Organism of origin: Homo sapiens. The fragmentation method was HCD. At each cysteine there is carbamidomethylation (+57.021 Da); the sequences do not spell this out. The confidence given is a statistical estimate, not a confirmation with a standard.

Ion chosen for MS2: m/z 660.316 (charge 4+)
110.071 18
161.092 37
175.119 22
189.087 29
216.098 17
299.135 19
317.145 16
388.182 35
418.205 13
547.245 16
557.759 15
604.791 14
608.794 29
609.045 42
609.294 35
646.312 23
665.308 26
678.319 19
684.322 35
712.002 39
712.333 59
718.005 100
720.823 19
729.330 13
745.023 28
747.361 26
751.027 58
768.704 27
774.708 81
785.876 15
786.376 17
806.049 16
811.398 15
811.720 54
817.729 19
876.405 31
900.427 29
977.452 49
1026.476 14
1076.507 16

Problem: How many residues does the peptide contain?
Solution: The peptide is 25 residues long.

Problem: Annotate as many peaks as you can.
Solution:
y1 175.119
y3 418.205
y4 547.245
y5 646.312
y6 747.361
y7 876.405
y8 977.452
y9++ 557.759
y12++ 665.308
y13++ 729.330
y14++ 785.876
y16++ 900.427
y19+++ 684.322
y20++ 1076.507
y20+++ 718.005
y21+++ 751.027
y22+++ 774.708
b2 189.087
b3 317.145
b4 388.182
y13-NH3++ 720.823
b3-H2O 299.135
a2 161.092
int(SQ) 216.098
immonium H 110.071
y14++ 13C 786.376

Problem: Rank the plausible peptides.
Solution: TSQAVTGGHTQIQAGSHTETVEQDR
Est. probability: 0.99

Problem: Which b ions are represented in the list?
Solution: b2, b3 and b4.

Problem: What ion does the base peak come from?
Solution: m/z 718.005 corresponds to y20+++, i.e. the last 20 residues (TGGHTQIQAGSHTETVEQDR), charge 3+.